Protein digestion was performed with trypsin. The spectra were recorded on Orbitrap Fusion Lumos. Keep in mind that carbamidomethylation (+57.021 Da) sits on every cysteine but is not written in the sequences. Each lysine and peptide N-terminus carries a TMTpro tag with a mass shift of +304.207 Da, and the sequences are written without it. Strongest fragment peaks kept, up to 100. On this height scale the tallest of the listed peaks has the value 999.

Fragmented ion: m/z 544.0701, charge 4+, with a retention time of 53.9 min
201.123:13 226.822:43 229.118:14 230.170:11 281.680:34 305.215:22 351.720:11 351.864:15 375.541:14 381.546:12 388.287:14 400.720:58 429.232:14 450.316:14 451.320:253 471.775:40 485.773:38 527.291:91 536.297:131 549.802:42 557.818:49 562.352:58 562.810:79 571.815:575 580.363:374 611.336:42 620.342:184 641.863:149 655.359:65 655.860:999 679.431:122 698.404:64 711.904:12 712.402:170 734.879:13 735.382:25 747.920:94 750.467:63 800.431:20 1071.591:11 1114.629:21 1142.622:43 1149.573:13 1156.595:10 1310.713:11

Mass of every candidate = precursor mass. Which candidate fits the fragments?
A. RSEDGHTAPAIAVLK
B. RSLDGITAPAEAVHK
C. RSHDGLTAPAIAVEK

Choose C, RSHDGLTAPAIAVEK. The number of matched b and y ions is 1 for A, 1 for B and 18 for C.

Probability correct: 99%
Explained peaks: y1 at 451.320, y2 at 580.363, y3 at 679.431, y4 at 750.467, b4 at 800.431, b4++ at 400.720, b5++ at 429.232, b6++ at 485.773, b7 at 1071.591, b7++ at 536.297, b8 at 1142.622, b8++ at 571.815, b8+++ at 381.546, b9++ at 620.342, b10 at 1310.713, b10++ at 655.860, b11++ at 712.402, b12++ at 747.920, y2-H2O at 562.352, y2-H2O++ at 281.680, b7-H2O++ at 527.291, b8-H2O++ at 562.810, b9-H2O++ at 611.336, a8 at 1114.629, int VE-CO at 201.123, int VE at 229.118, tag ion at 305.215